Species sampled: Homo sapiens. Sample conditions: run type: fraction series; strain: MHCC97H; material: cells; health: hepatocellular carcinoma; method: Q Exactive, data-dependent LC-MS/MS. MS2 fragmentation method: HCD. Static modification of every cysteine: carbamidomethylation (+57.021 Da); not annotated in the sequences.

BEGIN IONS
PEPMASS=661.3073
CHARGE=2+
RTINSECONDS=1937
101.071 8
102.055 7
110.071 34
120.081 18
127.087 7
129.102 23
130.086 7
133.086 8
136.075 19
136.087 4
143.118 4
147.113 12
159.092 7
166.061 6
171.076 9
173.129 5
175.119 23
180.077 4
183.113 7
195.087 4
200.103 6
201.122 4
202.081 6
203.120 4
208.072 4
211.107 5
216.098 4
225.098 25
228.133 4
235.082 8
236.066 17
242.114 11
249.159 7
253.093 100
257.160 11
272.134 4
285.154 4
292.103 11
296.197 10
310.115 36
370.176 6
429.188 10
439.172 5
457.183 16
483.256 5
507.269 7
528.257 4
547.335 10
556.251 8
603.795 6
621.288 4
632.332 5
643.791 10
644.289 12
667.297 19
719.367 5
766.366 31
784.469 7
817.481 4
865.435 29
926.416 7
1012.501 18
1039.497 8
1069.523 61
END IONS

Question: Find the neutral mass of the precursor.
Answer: 1320.600 Da, the result of (m/z minus 1.00728) times 2.

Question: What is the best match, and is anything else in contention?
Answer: DHGFVVCAFNR, 99%

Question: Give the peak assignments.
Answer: 110.071 (imm H), 120.081 (imm F), 175.119 (y1), 195.087 (internal HG), 225.098 (a2), 235.082 (b2-H2O), 253.093 (b2), 272.134 (y2-NH3), 292.103 (b3-H2O), 310.115 (b3), 429.188 (a4), 439.172 (b4-H2O), 457.183 (b4), 507.269 (y4), 528.257 (a5), 556.251 (b5), 603.795 (y10++), 667.297 (y5), 766.366 (y6), 865.435 (y7), 1012.501 (y8), 1069.523 (y9)

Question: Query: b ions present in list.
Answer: b2, b3, b4 and b5.

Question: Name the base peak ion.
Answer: The ion b2 accounts for m/z 253.093: the first 2 residues (DH), charge 1+.